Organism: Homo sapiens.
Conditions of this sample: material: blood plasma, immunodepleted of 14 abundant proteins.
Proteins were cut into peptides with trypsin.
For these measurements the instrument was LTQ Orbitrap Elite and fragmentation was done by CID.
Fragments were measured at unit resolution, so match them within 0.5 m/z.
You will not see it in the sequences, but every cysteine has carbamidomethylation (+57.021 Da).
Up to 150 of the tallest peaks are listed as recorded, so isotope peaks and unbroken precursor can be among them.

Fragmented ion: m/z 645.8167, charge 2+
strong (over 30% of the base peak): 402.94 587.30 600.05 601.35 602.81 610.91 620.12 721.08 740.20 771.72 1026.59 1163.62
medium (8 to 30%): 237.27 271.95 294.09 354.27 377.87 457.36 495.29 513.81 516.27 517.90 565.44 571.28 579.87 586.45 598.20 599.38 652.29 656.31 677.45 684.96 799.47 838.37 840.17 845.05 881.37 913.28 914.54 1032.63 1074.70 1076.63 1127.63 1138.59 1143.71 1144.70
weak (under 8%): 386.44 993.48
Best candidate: YTLNNVHACAK
Confidence in the match: almost certain, 99%
Modified residues: only the fixed ones
Formula: C55H87N17O17S
Precursor mass error: +0.1 ppm
Cleavages seen: 3 of 10
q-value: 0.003
Measured neutral mass: 1289.619 Da
Order not fixed by the main ion series: L3-N4, N5-K11
Interpreted peaks:
y9: 1026.59
y8 or b8: 913.28
y10: 1127.63
y9^2+: 513.81
y7: 799.47
y3 or b3: 377.87
y8^2+ or b8^2+: 457.36